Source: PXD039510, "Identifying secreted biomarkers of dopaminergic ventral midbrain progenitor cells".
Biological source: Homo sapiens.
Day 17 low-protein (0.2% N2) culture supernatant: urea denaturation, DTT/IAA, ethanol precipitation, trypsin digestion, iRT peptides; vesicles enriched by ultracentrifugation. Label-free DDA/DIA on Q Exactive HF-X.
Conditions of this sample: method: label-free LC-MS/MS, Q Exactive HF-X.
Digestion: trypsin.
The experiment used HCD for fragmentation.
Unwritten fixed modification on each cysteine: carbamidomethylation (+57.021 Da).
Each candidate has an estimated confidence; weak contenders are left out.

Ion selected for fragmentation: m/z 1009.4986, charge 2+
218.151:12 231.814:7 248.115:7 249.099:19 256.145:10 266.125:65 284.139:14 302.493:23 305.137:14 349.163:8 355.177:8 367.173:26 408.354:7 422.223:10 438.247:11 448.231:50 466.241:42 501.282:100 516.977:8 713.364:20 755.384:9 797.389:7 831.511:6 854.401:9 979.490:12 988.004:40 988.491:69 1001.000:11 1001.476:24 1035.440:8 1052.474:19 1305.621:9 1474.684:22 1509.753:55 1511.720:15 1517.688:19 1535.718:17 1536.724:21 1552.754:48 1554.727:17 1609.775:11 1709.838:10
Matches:
1. HQTVPQNTGGK(carb)NPDPWAK, probability 0.40
Precursor neutral mass: 2016.983 Da
Labelled peaks:
501.28  y(4)
266.13  b(2)
448.23  b(4)-H2O
1552.75  y(14)
466.24  b(4)
367.17  b(3)
1536.72  y(14)-NH3 iso1
713.36  y(6)
249.10  b(2)-NH3
1535.72  y(14)-NH3
284.14  PW internal
218.15  y(2)
438.25  a(4)
256.15  PW-CO internal
1305.62  b(12)
349.16  b(3)-H2O
355.18  PWA internal
248.12  b(2)-H2O